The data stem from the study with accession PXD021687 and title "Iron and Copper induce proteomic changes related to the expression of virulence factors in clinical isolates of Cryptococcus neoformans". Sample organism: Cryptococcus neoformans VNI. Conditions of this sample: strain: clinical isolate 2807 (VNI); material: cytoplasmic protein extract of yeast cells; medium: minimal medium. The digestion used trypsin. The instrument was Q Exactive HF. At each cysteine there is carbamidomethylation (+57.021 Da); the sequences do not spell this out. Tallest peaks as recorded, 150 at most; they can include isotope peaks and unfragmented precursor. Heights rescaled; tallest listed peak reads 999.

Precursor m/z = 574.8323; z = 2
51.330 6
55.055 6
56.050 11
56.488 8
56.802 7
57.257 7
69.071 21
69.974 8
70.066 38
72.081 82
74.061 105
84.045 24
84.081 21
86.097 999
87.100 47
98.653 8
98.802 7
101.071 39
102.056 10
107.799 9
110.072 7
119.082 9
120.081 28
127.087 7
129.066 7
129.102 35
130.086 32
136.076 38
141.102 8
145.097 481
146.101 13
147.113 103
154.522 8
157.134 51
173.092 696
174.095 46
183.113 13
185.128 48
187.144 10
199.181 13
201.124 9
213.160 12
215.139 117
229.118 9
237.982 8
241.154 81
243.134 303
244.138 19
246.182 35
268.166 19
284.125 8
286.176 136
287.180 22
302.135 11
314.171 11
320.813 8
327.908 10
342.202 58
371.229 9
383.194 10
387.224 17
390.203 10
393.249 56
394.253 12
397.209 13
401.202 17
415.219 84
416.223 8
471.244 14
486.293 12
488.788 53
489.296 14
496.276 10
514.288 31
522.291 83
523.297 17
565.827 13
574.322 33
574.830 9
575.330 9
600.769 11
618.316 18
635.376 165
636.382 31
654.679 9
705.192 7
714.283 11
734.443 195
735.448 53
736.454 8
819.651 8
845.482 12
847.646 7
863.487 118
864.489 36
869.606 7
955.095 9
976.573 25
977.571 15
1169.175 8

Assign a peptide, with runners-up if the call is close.
TAIEVIEFVK (confidence 0.99)

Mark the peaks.
147.113: y1 +K; 246.182: y2 +V; 393.249: y3 +F; 522.291: y4 +E; 635.376: y5 +I; 734.443: y6 +V; 863.487: y7 +E; 976.573: y8 +I; 488.788: y8²⁺; 173.092: b2 +TA; 286.176: b3 +I; 415.219: b4 +E; 514.288: b5 +V; 129.102: y1-H2O; 130.086: y1-NH3; 845.482: y7-H2O; 268.166: b3-H2O; 397.209: b4-H2O; 496.276: b5-H2O; 74.061: a1; 145.097: a2; 387.224: a4; 486.293: a5; 565.827: precursor-H2O²⁺; 574.830: precursor²⁺; 157.134: internal AI-CO; 185.128: internal AI; 201.124: internal EV-CO; 213.160: internal VI; 215.139: internal IE-CO; 229.118: internal EV; 243.134: internal IE; 314.171: internal AIE; 342.202: internal IEV; 390.203: internal IEF; 471.244: internal EVIE; 72.081: V immonium; 84.045: E-H2O immonium; 84.081: K-NH3 immonium; 86.097: L/I immonium; 102.056: E immonium; 120.081: F immonium; 87.100: L/I immonium isotope; 146.101: a2 isotope; 174.095: b2 isotope; 244.138: internal IE isotope; 287.180: b3 isotope; 394.253: y3 isotope; 416.223: b4 isotope; 523.297: y4 isotope; 575.330: precursor²⁺ isotope; 636.382: y5 isotope; 735.448: y6 isotope; 736.454: y6 2nd isotope; 864.489: y7 isotope; 977.571: y8 isotope

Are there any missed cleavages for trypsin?
None were missed.

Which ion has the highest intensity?
Peak at m/z 86.097, assigned L/I immonium: the immonium ion of leucine or isoleucine.

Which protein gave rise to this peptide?
homocitrate synthase (CNAG_00992, J9VTV3), residues 182 to 191.

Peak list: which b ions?
b2, b3, b4 and b5.